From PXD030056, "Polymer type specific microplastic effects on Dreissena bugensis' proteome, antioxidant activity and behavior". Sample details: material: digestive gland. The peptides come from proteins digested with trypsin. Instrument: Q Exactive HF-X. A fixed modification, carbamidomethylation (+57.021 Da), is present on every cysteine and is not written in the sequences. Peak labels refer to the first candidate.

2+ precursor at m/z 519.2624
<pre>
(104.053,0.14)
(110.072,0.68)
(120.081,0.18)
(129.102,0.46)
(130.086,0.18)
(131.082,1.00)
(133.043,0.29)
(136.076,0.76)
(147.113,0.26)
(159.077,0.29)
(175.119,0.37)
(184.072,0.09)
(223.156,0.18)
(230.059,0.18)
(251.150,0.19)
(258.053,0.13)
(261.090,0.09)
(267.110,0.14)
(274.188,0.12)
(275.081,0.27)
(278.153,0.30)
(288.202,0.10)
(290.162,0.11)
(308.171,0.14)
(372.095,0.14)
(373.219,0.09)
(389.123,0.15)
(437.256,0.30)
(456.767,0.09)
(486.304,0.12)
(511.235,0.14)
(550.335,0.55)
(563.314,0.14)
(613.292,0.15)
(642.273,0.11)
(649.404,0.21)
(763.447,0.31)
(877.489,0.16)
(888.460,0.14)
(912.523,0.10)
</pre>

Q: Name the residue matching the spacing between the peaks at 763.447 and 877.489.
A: Between the peaks lies a gap of 114.042, matching asparagine (N), for which the residue mass is 114.043.

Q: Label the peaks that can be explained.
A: 133.043 a1+; 136.076 immonium Y; 175.119 y1+; 258.053 b2-NH3+; 274.188 y2+; 275.081 b2+; 372.095 b3-NH3+; 389.123 b3+; 550.335 y4+; 649.404 y5+; 763.447 y6+; 877.489 y7+

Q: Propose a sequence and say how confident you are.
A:
1) CNNVLYVR	firm

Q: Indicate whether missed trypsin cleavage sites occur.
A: None were missed.

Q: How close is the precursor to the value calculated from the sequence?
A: The calculated m/z is 519.2635, so the error is -2.1 ppm.

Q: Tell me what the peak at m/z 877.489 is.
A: The peak at m/z 877.489 is y7+: the last 7 residues (NNVLYVR), charge 1+.